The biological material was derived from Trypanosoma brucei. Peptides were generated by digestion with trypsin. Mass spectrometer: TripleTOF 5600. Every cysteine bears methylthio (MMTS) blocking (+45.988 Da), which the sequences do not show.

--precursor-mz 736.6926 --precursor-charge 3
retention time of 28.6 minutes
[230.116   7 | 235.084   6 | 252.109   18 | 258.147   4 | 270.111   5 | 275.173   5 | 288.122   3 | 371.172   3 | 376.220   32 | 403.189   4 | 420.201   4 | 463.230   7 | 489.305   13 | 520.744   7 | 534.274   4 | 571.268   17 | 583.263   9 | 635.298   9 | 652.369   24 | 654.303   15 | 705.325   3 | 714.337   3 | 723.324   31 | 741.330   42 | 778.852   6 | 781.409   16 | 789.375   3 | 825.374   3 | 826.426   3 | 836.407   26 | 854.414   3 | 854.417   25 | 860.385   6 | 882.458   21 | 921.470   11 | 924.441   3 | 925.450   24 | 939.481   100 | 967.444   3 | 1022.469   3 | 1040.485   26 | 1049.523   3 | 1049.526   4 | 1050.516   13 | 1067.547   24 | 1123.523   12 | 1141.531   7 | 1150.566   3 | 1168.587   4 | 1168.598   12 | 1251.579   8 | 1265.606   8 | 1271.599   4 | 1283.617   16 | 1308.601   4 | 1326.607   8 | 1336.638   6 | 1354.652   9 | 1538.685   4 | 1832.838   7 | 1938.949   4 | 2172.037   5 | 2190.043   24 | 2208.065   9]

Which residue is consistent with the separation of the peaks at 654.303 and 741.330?
Observed difference: 87.027. Matching residue: serine (S). Residue mass: 87.032.

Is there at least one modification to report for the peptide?
No modification to report.

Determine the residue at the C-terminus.
Lysine, written K.

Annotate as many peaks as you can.
275.173 is y2 +QK, 376.220 is y3 +T, 489.305 is y4 +L, 652.369 is y5 +Y, 781.409 is y6 +E, 882.458 is y7 +T, 939.481 is y8 +G, 1067.547 is y9 +Q, 534.274 is y9++, 1168.587 is y10 +T, 1283.617 is y11 +D, 1354.652 is y12 +A, 252.109 is b2 +NH, 420.201 is b4 +PA, 583.263 is b5 +Y, 654.303 is b6 +A, 741.330 is b7 +S, 371.172 is b7++, 854.417 is b8 +I, 925.450 is b9 +A, 463.230 is b9++, 1040.485 is b10 +D, 520.744 is b10++, 1141.531 is b11 +T, 571.268 is b11++, 635.298 is b12++ +Q, 1326.607 is b13 +G, 714.337 is b14++ +T, 778.852 is b15++ +E, 860.385 is b16++ +Y, 1832.838 is b17 +L, 967.444 is b18++ +T, 258.147 is y2-NH3, 921.470 is y8-H2O, 1049.526 is y9-H2O, 1050.516 is y9-NH3, 1150.566 is y10-H2O, 1265.606 is y11-H2O, 1336.638 is y12-H2O, 1938.949 is y18-H2O, 235.084 is b2-NH3, 723.324 is b7-H2O, 836.407 is b8-H2O, 1022.469 is b10-H2O, 1123.523 is b11-H2O, 1251.579 is b12-H2O, 1308.601 is b13-H2O, 705.325 is b14-H2O++, 1538.685 is b15-H2O, 826.426 is a8, 2208.065 is parent, 230.116 is int TQ, 270.111 is int ADT-H2O, 288.122 is int ADT

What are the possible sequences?
NHPAYASIADTQGTEYLTQK
Confidence in the match: 0.90
Other candidates: HNPAYASIADTQGTEYLTQK, 0.05

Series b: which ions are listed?
b2, b4, b5, b6, b7, b8, b9, b10, b11, b12, b13, b14, b15, b16, b17 and b18.